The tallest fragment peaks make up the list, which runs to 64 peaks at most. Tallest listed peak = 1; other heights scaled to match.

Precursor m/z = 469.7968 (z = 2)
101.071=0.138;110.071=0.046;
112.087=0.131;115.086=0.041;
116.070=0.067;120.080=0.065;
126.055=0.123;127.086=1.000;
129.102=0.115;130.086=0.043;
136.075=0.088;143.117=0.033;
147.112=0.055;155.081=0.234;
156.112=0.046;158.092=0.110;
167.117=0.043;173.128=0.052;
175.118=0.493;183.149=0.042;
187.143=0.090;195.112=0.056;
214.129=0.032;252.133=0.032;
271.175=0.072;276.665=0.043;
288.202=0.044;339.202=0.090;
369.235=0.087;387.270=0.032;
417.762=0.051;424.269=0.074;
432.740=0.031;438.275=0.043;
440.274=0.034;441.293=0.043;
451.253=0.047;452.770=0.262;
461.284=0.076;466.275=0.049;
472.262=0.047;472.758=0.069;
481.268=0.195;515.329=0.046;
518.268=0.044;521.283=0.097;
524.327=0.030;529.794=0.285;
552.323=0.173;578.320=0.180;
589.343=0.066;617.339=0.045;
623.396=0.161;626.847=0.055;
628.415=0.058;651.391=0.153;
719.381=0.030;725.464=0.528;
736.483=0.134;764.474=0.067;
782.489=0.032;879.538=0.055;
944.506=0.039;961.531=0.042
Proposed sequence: [+57.0215]-RPLQVLR
P(correct): 0.80
Observed mass: 937.579 Da
Identified fragments:
101.071 → imm Q
112.087 → imm R-NH3
158.092 → y(1)-NH3
175.118 → y(1)
214.129 → b(1)
271.175 → y(2)-NH3
276.665 → b(4)^2
288.202 → y(2)
339.202 → internal PLQ
387.270 → y(3)
424.269 → b(3)
461.284 → parent-NH3^2
515.329 → y(4)
524.327 → a(4)
552.323 → b(4)
623.396 → a(5)
628.415 → y(5)
651.391 → b(5)
725.464 → y(6)
736.483 → a(6)
764.474 → b(6)

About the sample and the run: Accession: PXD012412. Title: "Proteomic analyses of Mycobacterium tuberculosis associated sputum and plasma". Species listed for the study: Mycobacterium tuberculosis and Homo sapiens. Protease: trypsin. The spectra come from Q Exactive, and fragmentation was by HCD.